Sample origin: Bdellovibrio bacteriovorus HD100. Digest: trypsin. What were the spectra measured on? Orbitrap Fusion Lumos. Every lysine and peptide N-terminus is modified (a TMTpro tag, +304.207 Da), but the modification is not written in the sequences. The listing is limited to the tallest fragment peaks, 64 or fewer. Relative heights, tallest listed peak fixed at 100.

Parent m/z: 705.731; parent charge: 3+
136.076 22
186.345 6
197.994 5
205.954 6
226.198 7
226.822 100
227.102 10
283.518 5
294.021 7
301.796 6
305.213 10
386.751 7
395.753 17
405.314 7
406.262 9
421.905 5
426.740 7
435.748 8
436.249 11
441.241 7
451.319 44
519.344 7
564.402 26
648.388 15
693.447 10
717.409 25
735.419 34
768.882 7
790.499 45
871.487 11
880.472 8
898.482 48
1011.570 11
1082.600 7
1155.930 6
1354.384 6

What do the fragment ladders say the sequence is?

The precursor appears at m/z 705.731 with charge 3+; its neutral mass is 2114.171 Da.

y ions in order from the C-terminus, measured from water plus a proton (19.018):
y1 451.319: +432.301 = K(+304.21)
y2 564.402: +113.083 = L/I
y3 693.447: +129.045 = E
y4 790.499: +97.052 = P
The whole peptide (MH+) lies 1324.68 above the last y ion, matching a gap, left open

b series, N-terminal residue first, counted from a proton (1.007):
b1 406.262: +405.255 = T with the terminal +304.21
b2 519.344: +113.082 = L/I
b3 648.388: +129.044 = E
b4 735.419: +87.031 = S
b5 898.482: +163.063 = Y
b6 1011.570: +113.088 = L/I
b7 1082.600: +71.030 = A

The complement of y 790.499 lies 243.09 from b 1082.600: maybe D + Q, or E + N, or G + W; order not shown

What the steps support is TLESYLA[gap 243.09]PELK; they leave the rest open. Any L could be I.

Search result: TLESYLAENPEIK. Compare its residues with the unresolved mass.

The gap of 243.09 is EN, calculated 243.086.
Peptide mass: 2114.176 Da (calculated).

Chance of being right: 99%
Annotation: immonium Y (136.076); int PE (227.102); whole tag (305.213); y4-H2O²⁺ (386.751); y4²⁺ (395.753); b1 (406.262); y1 (451.319); b2 (519.344); y2 (564.402); b3 (648.388); y3 (693.447); b4-H2O (717.409); b4 (735.419); y4 (790.499); b5-H2O (880.472); b5 (898.482); b6 (1011.570); b7 (1082.600)